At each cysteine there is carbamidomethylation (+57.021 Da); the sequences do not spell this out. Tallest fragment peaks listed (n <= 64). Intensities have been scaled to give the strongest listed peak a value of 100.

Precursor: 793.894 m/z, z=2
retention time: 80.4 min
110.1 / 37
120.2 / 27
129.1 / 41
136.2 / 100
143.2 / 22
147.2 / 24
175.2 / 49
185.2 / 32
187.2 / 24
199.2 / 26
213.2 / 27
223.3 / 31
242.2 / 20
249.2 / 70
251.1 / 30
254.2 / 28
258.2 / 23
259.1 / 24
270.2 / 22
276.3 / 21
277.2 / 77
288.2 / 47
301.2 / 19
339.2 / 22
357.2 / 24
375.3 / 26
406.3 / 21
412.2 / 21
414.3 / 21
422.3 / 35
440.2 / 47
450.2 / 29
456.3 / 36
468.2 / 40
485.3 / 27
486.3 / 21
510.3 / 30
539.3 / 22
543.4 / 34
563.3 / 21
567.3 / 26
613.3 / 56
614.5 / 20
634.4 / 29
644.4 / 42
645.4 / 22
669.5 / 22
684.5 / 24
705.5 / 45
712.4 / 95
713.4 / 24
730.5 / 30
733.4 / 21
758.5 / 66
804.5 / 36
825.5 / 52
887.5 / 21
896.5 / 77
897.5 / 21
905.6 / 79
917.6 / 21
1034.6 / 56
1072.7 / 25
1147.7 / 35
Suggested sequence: EFYLEFNTSPAIR [99%]
Formula: C74H107N17O22 | Calculated mass: 1585.7777 Da | Backbone bonds with an ion: 10 of 12 | Residues whose order the peaks leave open: E1-F2, P10-A11
Interpreted peaks:
  120.2 imm(F)
  136.2 imm(Y)
  175.2 y1
  249.2 a2
  259.1 b2-H2O
  270.2 y2-H2O
  277.2 b2
  288.2 y2
  412.2 a3
  422.3 b3-H2O
  440.2 b3
  456.3 y4
  543.4 y5
  644.4 y6
  645.4 y6 M+1
  758.5 y7
  887.5 y8-H2O
  905.6 y8
  1034.6 y9
  1147.7 y10

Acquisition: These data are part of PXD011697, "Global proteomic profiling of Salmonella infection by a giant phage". The sample: organism: Salmonella enterica serovar Typhimurium; material: cells; medium: M9CA medium with glucose. The sample was digested using trypsin. Tandem mass spectra were obtained on Orbitrap Fusion Lumos. Fragment m/z values are accurate only to about 0.5.